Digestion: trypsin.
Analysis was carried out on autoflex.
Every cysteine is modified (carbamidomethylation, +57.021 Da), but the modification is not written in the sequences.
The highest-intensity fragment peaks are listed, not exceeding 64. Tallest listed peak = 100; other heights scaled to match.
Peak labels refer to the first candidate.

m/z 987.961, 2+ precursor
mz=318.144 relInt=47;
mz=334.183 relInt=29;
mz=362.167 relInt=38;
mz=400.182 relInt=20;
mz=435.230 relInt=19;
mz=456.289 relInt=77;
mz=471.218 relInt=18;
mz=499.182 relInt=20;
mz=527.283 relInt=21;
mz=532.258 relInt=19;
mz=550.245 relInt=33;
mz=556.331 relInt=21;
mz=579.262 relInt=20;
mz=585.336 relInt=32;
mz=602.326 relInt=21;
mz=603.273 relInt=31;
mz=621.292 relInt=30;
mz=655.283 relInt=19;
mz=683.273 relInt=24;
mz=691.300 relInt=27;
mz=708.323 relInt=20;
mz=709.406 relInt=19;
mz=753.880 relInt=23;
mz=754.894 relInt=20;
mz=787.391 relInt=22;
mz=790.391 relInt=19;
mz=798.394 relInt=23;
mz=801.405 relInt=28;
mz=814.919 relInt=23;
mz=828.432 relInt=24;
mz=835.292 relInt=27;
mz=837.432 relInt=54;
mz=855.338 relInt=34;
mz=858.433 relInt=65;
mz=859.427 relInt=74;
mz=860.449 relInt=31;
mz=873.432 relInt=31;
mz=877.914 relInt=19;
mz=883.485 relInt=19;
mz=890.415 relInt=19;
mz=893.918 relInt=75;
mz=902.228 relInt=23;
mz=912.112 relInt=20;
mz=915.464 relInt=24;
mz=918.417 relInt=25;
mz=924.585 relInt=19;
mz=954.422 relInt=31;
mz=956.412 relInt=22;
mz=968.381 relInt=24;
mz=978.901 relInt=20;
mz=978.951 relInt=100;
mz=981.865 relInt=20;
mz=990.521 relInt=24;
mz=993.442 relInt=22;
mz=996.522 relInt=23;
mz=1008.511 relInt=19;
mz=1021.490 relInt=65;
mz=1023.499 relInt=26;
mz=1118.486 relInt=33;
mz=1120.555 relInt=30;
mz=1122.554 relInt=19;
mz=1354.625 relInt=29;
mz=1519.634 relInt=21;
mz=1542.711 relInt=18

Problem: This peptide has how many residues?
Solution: Peptide length = 18 residues.

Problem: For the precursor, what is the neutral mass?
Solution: 1973.907 Da = 2 × (m/z − 1.00728).

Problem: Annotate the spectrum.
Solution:
| m/z | ion |
|---|---|
| 318.144 | b3-H2O |
| 362.167 | FVD internal |
| 435.230 | b4 |
| 456.289 | y4 |
| 550.245 | b5 |
| 585.336 | y5 |
| 603.273 | b6-H2O |
| 621.292 | b6 |
| 708.323 | b7 |
| 801.405 | y7 |
| 855.338 | b8 |
| 858.433 | y8 |
| 893.918 | y16++ |
| 954.422 | b9 |
| 978.951 | precursor-H2O++ |
| 1021.490 | y9 |
| 1120.555 | y10 |
| 1354.625 | y12 |
| 1519.634 | b14 |

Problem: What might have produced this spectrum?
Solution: TSFVDASM[Oxidation]VYGSEEPLAR [99%]

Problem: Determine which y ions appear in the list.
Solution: y4, y5, y7, y8, y9, y10, y12 and y16.

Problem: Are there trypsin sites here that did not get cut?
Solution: None present.

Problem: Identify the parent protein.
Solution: Myeloperoxidase (MPO, P05164), residues 334 to 351.